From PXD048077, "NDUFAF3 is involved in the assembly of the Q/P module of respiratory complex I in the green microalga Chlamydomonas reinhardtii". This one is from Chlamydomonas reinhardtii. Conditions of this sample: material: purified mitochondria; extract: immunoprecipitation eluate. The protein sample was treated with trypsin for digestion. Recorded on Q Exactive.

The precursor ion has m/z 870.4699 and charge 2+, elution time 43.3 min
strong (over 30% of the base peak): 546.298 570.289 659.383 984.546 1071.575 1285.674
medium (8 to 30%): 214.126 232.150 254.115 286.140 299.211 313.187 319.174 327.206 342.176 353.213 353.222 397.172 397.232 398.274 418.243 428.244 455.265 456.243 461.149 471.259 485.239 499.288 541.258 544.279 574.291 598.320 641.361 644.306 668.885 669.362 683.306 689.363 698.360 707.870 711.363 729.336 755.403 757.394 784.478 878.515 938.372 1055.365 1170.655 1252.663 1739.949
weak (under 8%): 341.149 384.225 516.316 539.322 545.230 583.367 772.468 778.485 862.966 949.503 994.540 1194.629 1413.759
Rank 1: AAALQDVSDPLLGAVSGR 0.99
Modifications: none
Calculated monoisotopic mass: 1738.9214 Da
Error: +2.2 ppm
Bond coverage: 10 of 17
Protein: Methyltransferase type 11 domain-containing protein (CHLRE_13g584750v5, A0A2K3D0L9)
Protein's organism: Chlamydomonas reinhardtii
Precursor neutral mass: 1738.925 Da
Stretches of unproven order: A1-L4, D9-P10, G13-A14, S16-R18
Fragment annotation:
y(3)+	319.17
y(4)+	418.24
y(6)+	546.30
y(7)+	659.38
y(8)+	772.47
y(10)+	984.55
y(11)+	1071.58
y(12)+	1170.66
y(13)+	1285.67
y(14)+	1413.76
b(4)+	327.21
b(5)+	455.27
b(6)+	570.29
b(7)+	669.36
b(12)+	1194.63
y(5)-H2O+	471.26
y(7)-H2O+	641.36
y(14)-H2O++	698.36
y(15)-NH3++	755.40
int(ALQ)	313.19
int(AALQ)	384.23
int(LQDV)	456.24